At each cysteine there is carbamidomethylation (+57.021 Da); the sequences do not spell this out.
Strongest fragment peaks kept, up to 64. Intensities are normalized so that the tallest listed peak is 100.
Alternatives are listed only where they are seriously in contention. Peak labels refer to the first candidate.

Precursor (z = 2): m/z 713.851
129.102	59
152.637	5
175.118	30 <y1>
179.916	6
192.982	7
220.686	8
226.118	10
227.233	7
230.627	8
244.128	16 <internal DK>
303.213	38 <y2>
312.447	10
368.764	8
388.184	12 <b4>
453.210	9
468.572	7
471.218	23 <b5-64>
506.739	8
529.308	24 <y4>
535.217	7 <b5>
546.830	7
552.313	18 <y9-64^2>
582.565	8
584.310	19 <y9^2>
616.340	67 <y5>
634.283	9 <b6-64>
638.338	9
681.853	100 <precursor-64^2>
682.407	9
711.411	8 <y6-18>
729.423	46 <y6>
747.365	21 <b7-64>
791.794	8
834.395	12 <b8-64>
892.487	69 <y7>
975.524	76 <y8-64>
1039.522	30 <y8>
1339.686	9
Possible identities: {"SGDKM[+15.9949]YISPEKR": "99%"}
PTMs: oxidation on M5
Calculated mass: 1425.6922 Da
Intensity explained: 76%
Backbone bonds with an ion: 8 of 11
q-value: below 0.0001
Protein: PgPepO oligopeptidase peptidase family M13 (Fjoh_0959, A5FLC8)
Taxon: Flavobacterium johnsoniae
Precursor neutral mass: 1425.687 Da
Residues whose order the peaks leave open: S1-D3, P9-E10

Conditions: The sample is from Flavobacterium johnsoniae UW101. Sample details: strain: UW101; extract: SDS-PAGE gel bands, trypsin digest. Protease used: trypsin. For these measurements the instrument was Orbitrap Fusion Lumos.